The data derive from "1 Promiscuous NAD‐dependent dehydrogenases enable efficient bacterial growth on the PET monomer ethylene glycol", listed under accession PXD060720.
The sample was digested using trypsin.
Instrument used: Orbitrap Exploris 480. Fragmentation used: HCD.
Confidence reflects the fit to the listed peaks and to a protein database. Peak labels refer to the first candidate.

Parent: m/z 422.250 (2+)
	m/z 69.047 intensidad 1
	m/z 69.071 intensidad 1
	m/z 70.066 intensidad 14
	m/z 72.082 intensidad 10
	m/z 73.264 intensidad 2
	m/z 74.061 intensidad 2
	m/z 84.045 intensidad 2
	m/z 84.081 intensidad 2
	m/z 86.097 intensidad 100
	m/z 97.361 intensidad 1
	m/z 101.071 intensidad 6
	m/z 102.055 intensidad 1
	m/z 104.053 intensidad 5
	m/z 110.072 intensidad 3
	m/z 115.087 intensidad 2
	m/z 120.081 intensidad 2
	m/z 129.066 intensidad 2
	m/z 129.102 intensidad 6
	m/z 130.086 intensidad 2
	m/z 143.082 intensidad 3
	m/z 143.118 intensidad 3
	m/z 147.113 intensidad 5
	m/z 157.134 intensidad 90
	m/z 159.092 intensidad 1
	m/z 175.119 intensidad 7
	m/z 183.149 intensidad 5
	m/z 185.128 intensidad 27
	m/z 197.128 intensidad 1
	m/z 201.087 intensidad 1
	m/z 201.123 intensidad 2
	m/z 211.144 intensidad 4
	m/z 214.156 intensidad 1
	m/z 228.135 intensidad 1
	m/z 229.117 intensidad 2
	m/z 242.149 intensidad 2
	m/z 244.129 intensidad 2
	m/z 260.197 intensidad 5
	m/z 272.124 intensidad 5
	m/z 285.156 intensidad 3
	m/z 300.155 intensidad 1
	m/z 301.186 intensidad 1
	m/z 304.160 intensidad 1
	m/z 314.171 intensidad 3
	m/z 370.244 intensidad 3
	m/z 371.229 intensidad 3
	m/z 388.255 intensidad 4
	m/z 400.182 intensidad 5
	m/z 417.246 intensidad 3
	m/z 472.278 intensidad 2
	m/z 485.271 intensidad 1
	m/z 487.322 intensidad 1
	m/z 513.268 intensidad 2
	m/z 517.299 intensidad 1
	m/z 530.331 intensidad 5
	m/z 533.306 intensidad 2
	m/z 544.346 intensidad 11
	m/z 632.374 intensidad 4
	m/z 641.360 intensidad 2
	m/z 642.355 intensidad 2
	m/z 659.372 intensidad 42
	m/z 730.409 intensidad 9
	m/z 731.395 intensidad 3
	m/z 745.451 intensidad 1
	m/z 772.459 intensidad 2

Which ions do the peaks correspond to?
147.113 (y1 +K) | 260.197 (y2 +L) | 388.255 (y3 +Q) | 487.322 (y4 +V) | 544.346 (y5 +G) | 659.372 (y6 +D) | 772.459 (y7 +L) | 185.128 (b2 +AL) | 300.155 (b3 +D) | 129.102 (y1-H2O) | 130.086 (y1-NH3) | 370.244 (y3-H2O) | 371.229 (y3-NH3) | 641.360 (y6-H2O) | 157.134 (a2) | 201.123 (int(LD-CO)) | 214.156 (int(QL-CO)) | 228.135 (int(VQ)) | 229.117 (int(LD)) | 242.149 (int(QL)) | 272.124 (int(DGV)) | 285.156 (int(GVQ)) | 400.182 (int(DGVQ)) | 72.082 (immonium V) | 84.045 (immonium Q-NH3) | 84.081 (immonium K-NH3) | 86.097 (immonium L/I) | 101.071 (immonium Q)

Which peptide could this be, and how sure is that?
ALDGVQLK
Chance of being right: 0.99

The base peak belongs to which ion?
At m/z 86.097 the ion is immonium L/I, which denotes the immonium ion of leucine or isoleucine.

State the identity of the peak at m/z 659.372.
The peak at m/z 659.372 belongs to y6, i.e. the last 6 residues (DGVQLK), charge 1+.